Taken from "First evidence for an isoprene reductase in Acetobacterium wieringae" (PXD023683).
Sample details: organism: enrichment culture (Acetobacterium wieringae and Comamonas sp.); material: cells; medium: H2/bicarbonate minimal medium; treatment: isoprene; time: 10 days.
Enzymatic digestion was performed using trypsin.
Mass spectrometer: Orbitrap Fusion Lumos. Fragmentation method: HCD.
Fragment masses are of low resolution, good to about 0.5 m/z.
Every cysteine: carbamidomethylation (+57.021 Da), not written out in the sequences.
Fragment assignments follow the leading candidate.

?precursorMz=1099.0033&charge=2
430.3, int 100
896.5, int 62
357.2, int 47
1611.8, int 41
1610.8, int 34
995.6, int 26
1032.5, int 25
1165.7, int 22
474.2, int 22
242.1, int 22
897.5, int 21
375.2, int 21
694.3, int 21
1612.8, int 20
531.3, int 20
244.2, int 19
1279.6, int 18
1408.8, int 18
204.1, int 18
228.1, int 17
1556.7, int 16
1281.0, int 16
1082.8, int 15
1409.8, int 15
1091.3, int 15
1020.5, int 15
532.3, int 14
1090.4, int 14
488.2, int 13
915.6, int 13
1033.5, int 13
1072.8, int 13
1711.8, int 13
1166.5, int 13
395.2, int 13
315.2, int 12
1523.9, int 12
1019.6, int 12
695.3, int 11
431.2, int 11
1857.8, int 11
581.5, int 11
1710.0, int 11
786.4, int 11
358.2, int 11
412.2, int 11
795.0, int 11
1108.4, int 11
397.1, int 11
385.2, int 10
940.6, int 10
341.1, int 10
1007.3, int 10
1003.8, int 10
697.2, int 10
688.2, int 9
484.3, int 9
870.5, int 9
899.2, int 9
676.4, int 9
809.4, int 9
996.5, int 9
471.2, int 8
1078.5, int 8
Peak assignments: 204.1 [y2+], 228.1 [b2+], 315.2 [y3-H2O+], 357.2 [b3+], 358.2 [b3+ isotope], 412.2 [y4-H2O+], 430.3 [y4+], 431.2 [y4+ isotope], 471.2 [b4-NH3+], 488.2 [b4+], 531.3 [y5+], 676.4 [y6-H2O+], 694.3 [y6+], 695.3 [y6+ isotope], 809.4 [y7+], 896.5 [y8+], 897.5 [y8+ isotope], 995.6 [y9+], 996.5 [y9+ isotope], 1032.5 [b9+], 1033.5 [b9+ isotope], 1108.4 [y10+], 1165.7 [y11+], 1166.5 [y11+ isotope], 1279.6 [y12+], 1408.8 [y13+], 1409.8 [y13+ isotope], 1523.9 [y14+], 1610.8 [y15+], 1611.8 [y15+ isotope], 1710.0 [y16+]
Proposed peptide: INEMVSDENGLVSDYTPEGK
Probability: 99%
Mass error: +1.3 ppm
Intensity explained: 61%
Backbone bonds with an ion: 16 of 19
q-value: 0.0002